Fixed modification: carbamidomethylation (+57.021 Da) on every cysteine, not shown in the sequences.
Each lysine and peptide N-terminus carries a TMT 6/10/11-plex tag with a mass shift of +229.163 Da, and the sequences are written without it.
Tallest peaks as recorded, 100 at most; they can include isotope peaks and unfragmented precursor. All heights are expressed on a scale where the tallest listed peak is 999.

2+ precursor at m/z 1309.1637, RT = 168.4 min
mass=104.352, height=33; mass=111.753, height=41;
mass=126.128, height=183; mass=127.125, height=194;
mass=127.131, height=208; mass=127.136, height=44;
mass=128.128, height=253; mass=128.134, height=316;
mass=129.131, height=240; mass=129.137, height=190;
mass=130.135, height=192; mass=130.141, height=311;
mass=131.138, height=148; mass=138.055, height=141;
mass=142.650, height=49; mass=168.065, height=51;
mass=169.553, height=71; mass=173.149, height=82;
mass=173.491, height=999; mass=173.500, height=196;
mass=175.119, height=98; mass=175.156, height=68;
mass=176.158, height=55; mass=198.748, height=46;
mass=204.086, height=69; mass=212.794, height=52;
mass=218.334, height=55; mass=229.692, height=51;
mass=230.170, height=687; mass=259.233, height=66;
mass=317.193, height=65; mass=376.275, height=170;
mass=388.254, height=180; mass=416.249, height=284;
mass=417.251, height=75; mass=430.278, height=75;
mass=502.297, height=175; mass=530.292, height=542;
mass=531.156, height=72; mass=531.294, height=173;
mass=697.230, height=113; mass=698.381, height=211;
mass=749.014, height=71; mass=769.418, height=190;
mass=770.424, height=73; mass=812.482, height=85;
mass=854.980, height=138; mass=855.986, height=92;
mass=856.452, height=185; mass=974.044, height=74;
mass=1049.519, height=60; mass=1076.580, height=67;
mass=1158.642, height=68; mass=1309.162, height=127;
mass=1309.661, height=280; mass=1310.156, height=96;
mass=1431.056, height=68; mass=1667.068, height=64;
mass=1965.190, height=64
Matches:
- WNPAASPSDTGEVNFQSGIIAAR: 0.90
Chemical formula: C112[13C]4H178N31[15N]O37
Theoretical neutral mass: 2616.3135 Da
Mass error: -0.3 ppm
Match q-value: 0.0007
Explained peaks:
175.119 → y1
317.193 → y3
430.278 → y4
1076.580 → y10
416.249 → b1
530.292 → b2
698.381 → b4
769.418 → b5
856.452 → b6
388.254 → a1
502.297 → a2
1309.162 → precursor++
230.170 → intact tag
126.128 → reporter
127.125 → reporter
127.131 → reporter
127.136 → reporter
128.128 → reporter
128.134 → reporter
129.131 → reporter
129.137 → reporter
130.135 → reporter
130.141 → reporter
131.138 → reporter
417.251 → b1 M+1
531.294 → b2 M+1
770.424 → b5 M+1
1309.661 → precursor++ M+1
1310.156 → precursor++ M+2

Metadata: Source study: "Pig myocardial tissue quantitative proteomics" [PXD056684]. Source organism: Sus scrofa domesticus. Sample conditions: strain: Large White; material: myocardial tissue. Proteins were subjected to digestion with trypsin. Instrument: Orbitrap Fusion, HCD.